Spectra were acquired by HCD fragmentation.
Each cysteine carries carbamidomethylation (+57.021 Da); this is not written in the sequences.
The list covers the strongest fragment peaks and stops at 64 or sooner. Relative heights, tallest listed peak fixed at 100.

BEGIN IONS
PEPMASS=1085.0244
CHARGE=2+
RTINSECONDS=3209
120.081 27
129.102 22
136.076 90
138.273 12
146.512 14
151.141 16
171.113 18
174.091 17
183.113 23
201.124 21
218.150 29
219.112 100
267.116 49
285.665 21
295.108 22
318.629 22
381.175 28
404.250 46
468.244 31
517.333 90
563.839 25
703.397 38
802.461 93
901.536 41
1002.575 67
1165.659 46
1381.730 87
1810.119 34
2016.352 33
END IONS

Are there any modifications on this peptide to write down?
No, none to report.

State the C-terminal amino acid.
Residue: lysine (K).

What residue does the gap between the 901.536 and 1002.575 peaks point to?
Difference 101.039, in line with threonine (T) (residue mass 101.048).

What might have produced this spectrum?
YMGTSTFSEYTVVADISVAK
Confidence in the match: 0.99

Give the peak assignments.
218.150 y2+ | 404.250 y4+ | 517.333 y5+ | 703.397 y7+ | 802.461 y8+ | 901.536 y9+ | 1002.575 y10+ | 1165.659 y11+ | 1381.730 y13+ | 295.108 b2+ | 129.102 y1-H2O+ | 201.124 y2-NH3+ | 267.116 a2+ | 171.113 int. VA | 120.081 immonium F | 136.076 immonium Y

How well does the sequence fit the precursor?
The calculated m/z equals 1085.0246; accordingly, the error equals -0.2 ppm.

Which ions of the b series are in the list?
b2.

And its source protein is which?
Alcohol dehydrogenase class-3 (ADH5, P11766), residues 140 to 159.

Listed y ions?
y2, y4, y5, y7, y8, y9, y10, y11 and y13.